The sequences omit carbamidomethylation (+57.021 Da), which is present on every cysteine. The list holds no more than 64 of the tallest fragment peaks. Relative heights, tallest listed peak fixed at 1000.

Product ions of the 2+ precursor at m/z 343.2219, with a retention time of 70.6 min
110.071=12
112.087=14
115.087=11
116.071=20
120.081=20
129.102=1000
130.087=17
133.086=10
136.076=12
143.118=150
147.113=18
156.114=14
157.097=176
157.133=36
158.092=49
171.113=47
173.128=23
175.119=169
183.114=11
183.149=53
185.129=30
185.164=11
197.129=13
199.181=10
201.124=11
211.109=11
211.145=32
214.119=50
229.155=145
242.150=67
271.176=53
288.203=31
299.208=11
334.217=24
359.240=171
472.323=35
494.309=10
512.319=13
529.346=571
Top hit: GVGIALR
Chance of being right: 98%
Intensity explained: 85%
Protein match: Fatty acid-binding protein 5 (FABP5, Q01469)
Species: Homo sapiens
Measured neutral mass: 684.429 Da
Residues the ladder does not order: G1-V2
Peak identities: 112.087 R-NH3 immonium | 129.102 a2 | 143.118 int GI-CO | 157.097 b2 | 157.133 int IA-CO | 158.092 y1-NH3 | 171.113 int GI | 175.119 y1 | 185.129 int IA | 214.119 b3 | 242.150 int GIA | 271.176 y2-NH3 | 288.203 y2 | 334.217 p-H2O^2+ | 359.240 y3 | 472.323 y4 | 512.319 y5-NH3 | 529.346 y5

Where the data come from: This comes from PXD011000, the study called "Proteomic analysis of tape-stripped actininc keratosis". Sample species: Homo sapiens. Sample conditions: material: skin stratum corneum (tape strip); clinical group: actinic keratosis lesion. Digestion: trypsin. Instrument: Q Exactive (fragmentation by HCD).